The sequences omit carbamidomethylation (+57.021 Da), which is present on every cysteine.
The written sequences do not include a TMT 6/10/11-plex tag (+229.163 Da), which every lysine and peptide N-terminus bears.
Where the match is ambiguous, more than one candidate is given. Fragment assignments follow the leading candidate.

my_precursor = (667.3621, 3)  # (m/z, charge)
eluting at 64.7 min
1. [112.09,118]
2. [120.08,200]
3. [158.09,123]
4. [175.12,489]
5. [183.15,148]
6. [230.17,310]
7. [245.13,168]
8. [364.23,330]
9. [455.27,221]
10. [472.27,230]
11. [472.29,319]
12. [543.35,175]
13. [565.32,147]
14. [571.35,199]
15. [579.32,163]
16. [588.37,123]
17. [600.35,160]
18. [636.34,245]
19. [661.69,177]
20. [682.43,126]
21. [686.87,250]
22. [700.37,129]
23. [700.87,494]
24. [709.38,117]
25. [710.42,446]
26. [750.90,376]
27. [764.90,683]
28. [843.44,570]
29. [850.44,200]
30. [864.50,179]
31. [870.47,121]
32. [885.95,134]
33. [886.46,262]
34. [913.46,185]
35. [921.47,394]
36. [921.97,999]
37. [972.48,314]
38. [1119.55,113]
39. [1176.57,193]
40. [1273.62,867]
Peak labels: y1 +R (175.12), y4 +PLS (472.29), y5 +Q (600.35), y8 +GGQ[Deamidated] (843.44), y9 +E (972.48), y10 +F (1119.55), y11 +G (1176.57), y12 +P (1273.62), y17^2 (850.44), b4 (472.27), b5 +V (571.35), b6^2 +R (364.23), b10^2 (579.32), b12^2 +GG (636.34), b13^2 +Q[Deamidated] (700.87), b14^2 +Q (764.90), y1-17 (158.09), y2-17 (245.13), y4-17 (455.27), b6-17 (710.42), b8-17 (864.50), a5 (543.35), p-17^3 (661.69), imm. R-17 (112.09), imm. F (120.08), tag ion (230.17)
First choice: AGGGVRPGFEGGQ[Deamidated]QPLSR
How sure: 95%
Modifications: deamidation on Q13 | Theoretical neutral mass: 1999.0438 Da | Bond coverage: 12 of 17 | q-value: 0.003 | Protein: Large ribosomal subunit protein uL15 (rplO, B8G1Y5) | Protein's organism: Desulfitobacterium hafniense | Precursor neutral mass: 1999.064 Da | Order taken from the database: P15-S17

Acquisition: Sample: Desulfitobacterium hafniense DCB-2. The sample: strain: DCB-2; material: cells; extract: OFF-Gel peptide fraction; fraction: 08. The digesting enzyme was trypsin. Instrument: Orbitrap Fusion Lumos (fragmentation by HCD).